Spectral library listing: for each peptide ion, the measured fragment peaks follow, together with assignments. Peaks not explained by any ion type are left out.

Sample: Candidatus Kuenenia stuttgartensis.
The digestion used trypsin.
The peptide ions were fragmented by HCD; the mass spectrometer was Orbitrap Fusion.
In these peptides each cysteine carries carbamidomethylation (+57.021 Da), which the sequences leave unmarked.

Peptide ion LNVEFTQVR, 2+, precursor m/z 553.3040
peak 120.081 7 = imm(F)
peak 175.120 15 = y1
peak 186.125 12 = internal NV-28
peak 200.140 9 = a2
peak 201.125 29 = internal VE-28
peak 211.109 18 = b2-17
peak 214.120 6 = internal NV
peak 228.135 74 = b2
peak 229.119 12 = internal VE
peak 274.189 5 = y2
peak 327.204 8 = b3
peak 402.248 7 = y3
peak 503.296 29 = y4
peak 650.365 90 = y5
peak 761.395 8 = y6-18
peak 779.409 100 = y6
peak 878.477 90 = y7
peak 975.494 4 = y8-17
peak 992.524 15 = y8
Confidence: 0.99